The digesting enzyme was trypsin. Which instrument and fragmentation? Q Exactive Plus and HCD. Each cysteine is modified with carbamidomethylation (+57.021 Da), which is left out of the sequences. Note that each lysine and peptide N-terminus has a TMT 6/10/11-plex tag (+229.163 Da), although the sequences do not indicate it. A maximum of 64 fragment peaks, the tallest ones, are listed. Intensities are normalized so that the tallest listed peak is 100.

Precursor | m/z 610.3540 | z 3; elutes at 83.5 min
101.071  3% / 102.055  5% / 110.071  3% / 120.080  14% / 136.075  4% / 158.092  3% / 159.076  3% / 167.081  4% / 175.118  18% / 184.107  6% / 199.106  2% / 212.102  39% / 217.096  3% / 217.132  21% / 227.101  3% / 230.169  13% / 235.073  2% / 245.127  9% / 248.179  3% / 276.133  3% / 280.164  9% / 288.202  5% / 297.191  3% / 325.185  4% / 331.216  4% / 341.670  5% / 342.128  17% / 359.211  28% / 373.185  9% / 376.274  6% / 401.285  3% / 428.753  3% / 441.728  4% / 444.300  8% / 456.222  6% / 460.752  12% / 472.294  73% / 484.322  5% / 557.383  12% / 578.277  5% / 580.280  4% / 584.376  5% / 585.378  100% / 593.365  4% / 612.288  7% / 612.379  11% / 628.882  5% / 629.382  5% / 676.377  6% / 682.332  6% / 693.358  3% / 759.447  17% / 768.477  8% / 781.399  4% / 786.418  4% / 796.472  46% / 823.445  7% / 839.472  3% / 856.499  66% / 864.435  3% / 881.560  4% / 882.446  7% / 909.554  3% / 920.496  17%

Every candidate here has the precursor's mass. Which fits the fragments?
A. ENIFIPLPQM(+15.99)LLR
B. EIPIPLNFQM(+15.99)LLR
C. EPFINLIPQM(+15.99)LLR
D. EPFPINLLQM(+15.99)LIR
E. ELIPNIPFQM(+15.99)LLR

ELIPNIPFQM(+15.99)LLR, option E.

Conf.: 99%
Assigned peaks: 101.071 imm Q, 102.055 imm E, 120.080 imm F, 158.092 y1-NH3+, 175.118 y1+, 184.107 int(PN-CO), 212.102 int(PN), 217.132 int(PF-CO), 230.169 tag ion, 245.127 int(PF), 276.133 int(FQ), 288.202 y2+, 325.185 int(IPN), 331.216 a1+, 359.211 b1+, 373.185 int(PFQ), 401.285 y3+, 428.753 y7-CH4SO++, 444.300 a2+, 460.752 y7++, 472.294 b2+, 484.322 y4-CH4SO+, 557.383 a3+, 585.378 b3+, 612.379 y5-CH4SO+, 676.377 y5+, 759.447 y6-CH4SO+, 768.477 a5+, 796.472 b5+, 823.445 y6+, 856.499 y7-CH4SO+, 881.560 a6+, 909.554 b6+, 920.496 y7+